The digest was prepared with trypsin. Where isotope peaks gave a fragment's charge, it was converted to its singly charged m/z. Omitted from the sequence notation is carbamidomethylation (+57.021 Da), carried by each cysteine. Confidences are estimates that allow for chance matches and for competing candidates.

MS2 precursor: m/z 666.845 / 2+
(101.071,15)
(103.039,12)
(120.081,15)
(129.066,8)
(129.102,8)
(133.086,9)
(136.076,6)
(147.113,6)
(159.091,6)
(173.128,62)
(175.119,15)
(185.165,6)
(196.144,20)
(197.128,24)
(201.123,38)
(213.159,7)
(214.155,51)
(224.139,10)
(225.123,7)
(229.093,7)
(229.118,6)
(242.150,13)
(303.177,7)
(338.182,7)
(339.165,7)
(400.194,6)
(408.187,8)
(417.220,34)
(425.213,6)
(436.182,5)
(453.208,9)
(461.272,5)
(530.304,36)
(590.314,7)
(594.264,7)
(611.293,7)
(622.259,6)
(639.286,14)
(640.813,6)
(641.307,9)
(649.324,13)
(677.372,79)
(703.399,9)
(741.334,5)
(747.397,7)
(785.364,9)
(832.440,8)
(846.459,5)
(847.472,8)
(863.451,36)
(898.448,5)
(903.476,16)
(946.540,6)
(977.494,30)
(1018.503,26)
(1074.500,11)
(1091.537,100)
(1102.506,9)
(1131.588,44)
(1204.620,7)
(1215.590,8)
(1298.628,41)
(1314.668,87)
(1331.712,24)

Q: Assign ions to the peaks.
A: y8 (1091.537), y5 (677.372), a2 (214.155), y6 (863.451), y4 (530.304), y3 (417.220), y7 (977.494), a1 (101.071), y1 (175.119), Imm-F (120.081), b5-17 (639.286), b2 (242.150), b2-18 (224.139), b4-17 (453.208), b3-17 (339.165), y2 (303.177), y9 (1204.620), b2-17 (225.123), internal NN (229.093), b3-18 (338.182), y3-17 (400.194), Imm-W (159.091), b7-18 (898.448)

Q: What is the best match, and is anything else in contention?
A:
- QINNWFINQR: 99%

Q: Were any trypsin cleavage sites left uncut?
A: None.

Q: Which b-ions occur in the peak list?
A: b2.